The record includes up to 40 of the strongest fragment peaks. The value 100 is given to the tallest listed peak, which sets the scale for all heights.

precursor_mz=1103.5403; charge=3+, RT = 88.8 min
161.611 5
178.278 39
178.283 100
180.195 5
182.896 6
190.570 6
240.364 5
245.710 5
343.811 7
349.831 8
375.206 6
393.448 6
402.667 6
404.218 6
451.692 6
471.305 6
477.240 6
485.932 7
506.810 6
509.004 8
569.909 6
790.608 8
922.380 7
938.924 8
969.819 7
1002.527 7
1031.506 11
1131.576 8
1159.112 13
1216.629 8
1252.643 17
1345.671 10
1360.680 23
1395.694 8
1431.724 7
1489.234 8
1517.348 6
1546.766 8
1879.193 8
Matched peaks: 477.240 (y4); 1002.527 (y9); 1131.576 (y10); 1159.112 (y21^2+); 1216.629 (y22^2+); 1345.671 (y12); 1395.694 (y26^2+)
Suggested sequence: FADNAADTADIGFDAQLKVVDEAINQVSSQR - toss-up

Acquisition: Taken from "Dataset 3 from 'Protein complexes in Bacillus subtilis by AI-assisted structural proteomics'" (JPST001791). This one is from Bacillus subtilis subsp. subtilis str. 168. Experimental condition: strain: 168; material: cells, soluble proteome; treatment: in-cell crosslinking with DSSO; extract: crosslinked peptides enriched by cation exchange and size exclusion chromatography. Protease: trypsin. Instrument: Orbitrap Fusion Lumos.